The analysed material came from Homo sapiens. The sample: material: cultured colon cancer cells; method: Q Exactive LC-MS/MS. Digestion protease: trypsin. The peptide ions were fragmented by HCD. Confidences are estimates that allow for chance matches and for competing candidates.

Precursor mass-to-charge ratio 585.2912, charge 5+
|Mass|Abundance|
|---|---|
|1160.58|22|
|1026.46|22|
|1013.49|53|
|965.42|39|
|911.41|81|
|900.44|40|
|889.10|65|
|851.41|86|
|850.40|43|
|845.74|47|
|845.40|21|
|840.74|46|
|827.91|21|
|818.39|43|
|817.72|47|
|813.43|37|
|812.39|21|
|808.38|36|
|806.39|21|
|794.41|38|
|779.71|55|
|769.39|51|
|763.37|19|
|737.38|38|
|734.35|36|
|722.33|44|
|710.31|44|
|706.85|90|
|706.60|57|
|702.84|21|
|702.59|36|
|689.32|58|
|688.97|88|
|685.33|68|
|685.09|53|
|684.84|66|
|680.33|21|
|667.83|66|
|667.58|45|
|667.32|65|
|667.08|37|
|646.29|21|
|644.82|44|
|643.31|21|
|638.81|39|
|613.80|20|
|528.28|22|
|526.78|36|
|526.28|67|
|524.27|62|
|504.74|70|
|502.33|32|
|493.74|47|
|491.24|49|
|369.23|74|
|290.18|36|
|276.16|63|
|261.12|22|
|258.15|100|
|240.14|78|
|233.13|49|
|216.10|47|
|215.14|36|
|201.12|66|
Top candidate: VSALTNHDREPDNGKEEQERDLLEK
Probability correct: 0.90
Modified residues: none
Error: +2.8 ppm
Matched intensity: 24%
Bond coverage: 10 of 24
Taxon: Homo sapiens
Observed mass: 2921.420 Da
Peaks accounted for:
240.14,b3-H2O
258.15,b3
276.16,y2
644.82,y10^2+
737.38,y12^2+
779.71,y19^3+
794.41,y13^2+
817.72,y20^3+
845.40,b22^3+
845.74,b22^3+ M+1
851.41,y21^3+
889.10,y22^3+
900.44,y15^2+